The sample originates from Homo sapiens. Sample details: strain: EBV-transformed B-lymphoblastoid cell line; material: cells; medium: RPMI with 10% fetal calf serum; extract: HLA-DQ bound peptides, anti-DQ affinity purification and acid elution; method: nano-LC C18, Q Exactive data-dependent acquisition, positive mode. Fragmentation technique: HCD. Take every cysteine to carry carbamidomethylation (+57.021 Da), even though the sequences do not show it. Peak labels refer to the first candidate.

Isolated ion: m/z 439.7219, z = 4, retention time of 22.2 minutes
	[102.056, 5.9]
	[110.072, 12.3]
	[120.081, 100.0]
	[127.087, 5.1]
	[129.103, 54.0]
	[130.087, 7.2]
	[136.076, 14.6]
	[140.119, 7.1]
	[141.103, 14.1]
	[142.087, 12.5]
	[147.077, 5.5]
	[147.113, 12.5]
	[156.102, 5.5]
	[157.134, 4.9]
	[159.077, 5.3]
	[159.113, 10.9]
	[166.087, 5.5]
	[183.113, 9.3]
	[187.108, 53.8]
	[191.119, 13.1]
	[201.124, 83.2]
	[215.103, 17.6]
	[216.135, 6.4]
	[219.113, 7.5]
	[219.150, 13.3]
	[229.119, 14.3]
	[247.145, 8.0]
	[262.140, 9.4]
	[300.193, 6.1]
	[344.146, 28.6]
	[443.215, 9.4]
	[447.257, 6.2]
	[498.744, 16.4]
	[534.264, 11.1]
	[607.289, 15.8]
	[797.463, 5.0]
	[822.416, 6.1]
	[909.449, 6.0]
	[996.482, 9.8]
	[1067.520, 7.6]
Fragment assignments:
147.11 y1
262.14 y2
447.26 y4
607.29 y5
822.42 y7
909.45 y8
996.48 y9
498.74 y9^2
1067.52 y10
534.26 y10^2
229.12 b2
344.15 b3
443.22 b4
129.10 y1-H2O
130.09 y1-NH3
187.11 y3-NH3^2
201.12 a2
159.08 AS internal
191.12 FA-CO internal
215.10 DV internal
216.14 SK internal
219.11 FA internal
219.15 VF-CO internal
247.15 VF internal
120.08 Imm-F
Proposed peptide: DLDVVFASSSKCGKDK, almost certain
PTMs: only the fixed ones
Formula: C74H122N20O27S
Calculated monoisotopic mass: 1754.8509 Da
Mass error: +4.3 ppm
Protein's organism: Homo sapiens
Precursor neutral mass: 1754.858 Da